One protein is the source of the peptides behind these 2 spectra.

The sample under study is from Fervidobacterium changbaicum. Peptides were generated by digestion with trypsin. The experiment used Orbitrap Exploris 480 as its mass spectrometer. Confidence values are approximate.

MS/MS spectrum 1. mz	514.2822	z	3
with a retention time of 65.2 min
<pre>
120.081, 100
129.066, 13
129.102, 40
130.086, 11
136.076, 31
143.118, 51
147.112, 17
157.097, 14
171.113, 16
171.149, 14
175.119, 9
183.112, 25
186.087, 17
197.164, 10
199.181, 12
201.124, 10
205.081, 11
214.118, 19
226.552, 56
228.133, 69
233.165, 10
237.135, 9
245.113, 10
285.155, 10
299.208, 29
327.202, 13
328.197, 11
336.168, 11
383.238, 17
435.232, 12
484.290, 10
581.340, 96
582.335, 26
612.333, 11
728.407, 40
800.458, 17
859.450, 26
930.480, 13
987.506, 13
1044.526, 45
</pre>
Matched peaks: imm(F) at 120.081, y5 at 581.340, b3 at 228.133, internal-GL-CO at 143.118, y10 at 1044.526, y1-H2O at 129.102, y6 at 728.407, a4 at 299.208, y7 at 859.450, y1 at 147.112, internal-GGA at 186.087, y3 at 383.238, internal-GL at 171.113, internal-GV at 157.097, b4 at 327.202, b2 at 129.066, y9 at 987.506, y8 at 930.480, internal-PTHV at 435.232, internal-PTH at 336.168, y1-NH3 at 130.086, y4 at 484.290, internal-GLGG at 285.155, internal-HV at 237.135
Putative IDs:
* AGVVGLGGAMFPTHVK: 0.99

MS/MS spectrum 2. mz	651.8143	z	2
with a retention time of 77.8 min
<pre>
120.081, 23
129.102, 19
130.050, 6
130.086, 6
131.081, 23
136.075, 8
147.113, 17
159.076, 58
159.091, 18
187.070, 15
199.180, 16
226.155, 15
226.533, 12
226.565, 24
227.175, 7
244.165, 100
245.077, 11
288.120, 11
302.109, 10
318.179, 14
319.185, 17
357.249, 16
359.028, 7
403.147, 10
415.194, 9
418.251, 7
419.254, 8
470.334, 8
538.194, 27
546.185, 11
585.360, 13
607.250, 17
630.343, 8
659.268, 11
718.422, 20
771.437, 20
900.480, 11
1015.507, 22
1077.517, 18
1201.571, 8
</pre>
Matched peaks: y2 at 244.165, b2 at 159.076, a2 at 131.081, y8 at 1015.507, y6 at 771.437, y1-H2O at 129.102, imm(W) at 159.091, y1 at 147.113, internal-LL-CO at 199.180, y3 at 357.249, y2-H2O at 226.155, internal-GE at 187.070, y5 at 585.360, internal-DEWD at 546.185, y7 at 900.480, internal-ED at 245.077, b3 at 288.120, b4 at 403.147, internal-WDL at 415.194, y4 at 470.334, y10 at 1201.571, internal-LL at 227.175, y1-NH3 at 130.086
Putative IDs:
* TGEDEWDLLPK: 0.99

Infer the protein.
Ion-translocating oxidoreductase complex subunit C (rnfC, A0ABX5QUL3).

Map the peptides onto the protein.
TGEDEWDLLPK (102-112), AGVVGLGGAMFPTHVK (130-145).

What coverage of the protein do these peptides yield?
27 out of 435 residues (6%).